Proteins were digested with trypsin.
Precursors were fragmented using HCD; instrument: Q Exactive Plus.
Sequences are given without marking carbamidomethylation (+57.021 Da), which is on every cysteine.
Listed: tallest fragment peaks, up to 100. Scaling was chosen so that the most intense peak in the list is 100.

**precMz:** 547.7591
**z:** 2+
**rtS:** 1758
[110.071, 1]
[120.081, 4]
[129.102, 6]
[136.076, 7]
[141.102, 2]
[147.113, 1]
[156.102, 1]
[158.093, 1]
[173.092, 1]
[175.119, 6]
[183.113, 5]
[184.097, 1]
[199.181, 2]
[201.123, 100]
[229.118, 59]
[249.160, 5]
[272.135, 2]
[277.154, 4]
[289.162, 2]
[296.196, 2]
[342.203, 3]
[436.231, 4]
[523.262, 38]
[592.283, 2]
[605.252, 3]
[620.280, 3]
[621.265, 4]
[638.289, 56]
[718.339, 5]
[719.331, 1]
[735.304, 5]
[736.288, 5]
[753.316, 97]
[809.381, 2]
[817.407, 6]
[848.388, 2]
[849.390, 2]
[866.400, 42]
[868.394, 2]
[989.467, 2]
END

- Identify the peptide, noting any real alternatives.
  DLIDN(deam)SFNR, almost certain, 99%

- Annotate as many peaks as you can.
  120.081: imm F
158.093: y1-NH3
175.119: y1
201.123: a2
229.118: b2
272.135: y2-NH3
289.162: y2
342.203: b3
436.231: y3
523.262: y4
620.280: y5-H2O
621.265: y5-NH3
638.289: y5
735.304: y6-H2O
736.288: y6-NH3
753.316: y6
848.388: y7-H2O
849.390: y7-H2O 13C
866.400: y7